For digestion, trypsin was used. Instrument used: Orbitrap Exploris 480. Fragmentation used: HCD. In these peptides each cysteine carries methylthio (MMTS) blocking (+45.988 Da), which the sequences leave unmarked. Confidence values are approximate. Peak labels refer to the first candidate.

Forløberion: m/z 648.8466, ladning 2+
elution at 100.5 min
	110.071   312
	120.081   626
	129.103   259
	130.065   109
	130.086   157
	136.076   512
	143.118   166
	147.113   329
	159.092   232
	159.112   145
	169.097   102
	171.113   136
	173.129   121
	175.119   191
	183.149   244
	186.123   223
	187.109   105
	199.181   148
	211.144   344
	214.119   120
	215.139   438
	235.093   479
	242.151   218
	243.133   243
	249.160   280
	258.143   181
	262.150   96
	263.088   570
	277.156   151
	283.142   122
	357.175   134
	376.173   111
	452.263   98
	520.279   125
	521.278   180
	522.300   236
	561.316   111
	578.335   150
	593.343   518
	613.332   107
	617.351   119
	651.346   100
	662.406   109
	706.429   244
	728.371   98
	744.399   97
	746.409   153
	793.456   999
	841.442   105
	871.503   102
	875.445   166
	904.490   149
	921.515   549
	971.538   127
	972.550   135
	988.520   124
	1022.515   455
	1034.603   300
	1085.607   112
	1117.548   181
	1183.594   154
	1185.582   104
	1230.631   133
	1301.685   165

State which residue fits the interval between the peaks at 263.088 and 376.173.
The gap equals 113.085 and corresponds to leucine or isoleucine (L/I), which has a residue mass of 113.084.

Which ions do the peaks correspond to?
Imm-F (120.08), y1 (175.12), a2 (235.09), y2 (262.15), b2 (263.09), b3 (376.17), y8-18^2+ (452.26), y4 (522.30), y5 (593.34), y6 (706.43), y7 (793.46), y8-17 (904.49), y8 (921.52), y9 (1034.60), y10 (1183.59)

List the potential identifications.
1. LCLQSIAFISR (0.99)